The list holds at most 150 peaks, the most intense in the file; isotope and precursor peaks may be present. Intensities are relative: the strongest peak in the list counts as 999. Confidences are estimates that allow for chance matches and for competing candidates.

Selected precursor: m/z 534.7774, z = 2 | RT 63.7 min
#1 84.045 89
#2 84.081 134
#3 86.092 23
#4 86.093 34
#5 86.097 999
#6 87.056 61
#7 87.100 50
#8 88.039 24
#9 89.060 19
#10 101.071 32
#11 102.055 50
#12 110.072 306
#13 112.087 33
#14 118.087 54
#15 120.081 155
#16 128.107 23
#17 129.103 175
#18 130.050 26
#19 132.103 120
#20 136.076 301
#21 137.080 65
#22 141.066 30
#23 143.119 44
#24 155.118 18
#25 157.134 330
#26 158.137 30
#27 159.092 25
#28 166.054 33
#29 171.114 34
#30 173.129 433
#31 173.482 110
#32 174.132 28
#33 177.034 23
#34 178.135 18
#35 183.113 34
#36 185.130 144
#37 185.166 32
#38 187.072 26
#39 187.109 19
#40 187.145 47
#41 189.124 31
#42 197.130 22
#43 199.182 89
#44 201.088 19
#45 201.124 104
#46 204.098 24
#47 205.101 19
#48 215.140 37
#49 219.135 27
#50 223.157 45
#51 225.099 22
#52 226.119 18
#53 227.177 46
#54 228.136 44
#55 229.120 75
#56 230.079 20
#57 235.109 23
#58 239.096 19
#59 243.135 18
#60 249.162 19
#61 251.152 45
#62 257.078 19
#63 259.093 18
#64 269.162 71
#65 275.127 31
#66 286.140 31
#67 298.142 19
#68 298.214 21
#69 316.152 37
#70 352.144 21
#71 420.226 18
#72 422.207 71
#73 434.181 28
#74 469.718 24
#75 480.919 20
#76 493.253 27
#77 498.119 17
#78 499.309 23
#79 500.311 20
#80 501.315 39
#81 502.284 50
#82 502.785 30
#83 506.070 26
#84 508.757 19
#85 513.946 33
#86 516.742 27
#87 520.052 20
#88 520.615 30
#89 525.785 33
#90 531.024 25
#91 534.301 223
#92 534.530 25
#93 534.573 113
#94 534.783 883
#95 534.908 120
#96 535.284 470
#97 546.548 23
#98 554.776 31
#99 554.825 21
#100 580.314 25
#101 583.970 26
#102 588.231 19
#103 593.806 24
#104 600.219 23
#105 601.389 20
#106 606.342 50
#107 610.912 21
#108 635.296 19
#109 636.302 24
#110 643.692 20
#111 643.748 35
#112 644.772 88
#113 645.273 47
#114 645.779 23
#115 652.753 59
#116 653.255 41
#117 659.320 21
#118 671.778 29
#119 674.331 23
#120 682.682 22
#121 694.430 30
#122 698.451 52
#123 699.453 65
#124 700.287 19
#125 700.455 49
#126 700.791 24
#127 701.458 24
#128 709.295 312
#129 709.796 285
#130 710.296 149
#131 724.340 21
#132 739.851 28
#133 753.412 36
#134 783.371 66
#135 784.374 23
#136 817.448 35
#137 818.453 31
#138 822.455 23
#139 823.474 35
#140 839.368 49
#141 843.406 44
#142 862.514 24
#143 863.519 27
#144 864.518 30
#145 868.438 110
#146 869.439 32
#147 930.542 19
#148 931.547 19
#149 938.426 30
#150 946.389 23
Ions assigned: 132.10 (y1); 269.16 (y2); 493.25 (y4); 606.34 (y5); 753.41 (y6); 868.44 (y7); 201.12 (b2); 316.15 (b3); 251.15 (y2-H2O); 183.11 (b2-H2O); 298.14 (b3-H2O); 173.13 (a2); 534.78 (precursor 2+); 86.10 (immonium L/I); 88.04 (immonium D); 110.07 (immonium H); 120.08 (immonium F); 87.10 (immonium L/I iso1); 174.13 (a2 iso1); 535.28 (precursor 2+ iso1); 869.44 (y7 iso1)
Best hit: SIDFLSHHL [0.99]
Modifications: none; Chemical formula: C49H73N13O14; Theoretical neutral mass: 1067.5400 Da; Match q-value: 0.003; Species: Homo sapiens; Stretches of unproven order: S1-I2, S6-H7

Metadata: The biological source of the sample is Homo sapiens. The sample: run type: fraction series; strain: SK-N-MC expressing HLA-A*02:01; material: cells; health: Ewing sarcoma; treatment: interferon gamma; dose: 100 IU/mL; time: 24 h; extract: HLA class I peptides (bb7.2 immunoprecipitation); fraction: 9. Proteolytic digestion was not part of the sample preparation. Fragment spectra were generated by HCD and measured on Orbitrap Fusion.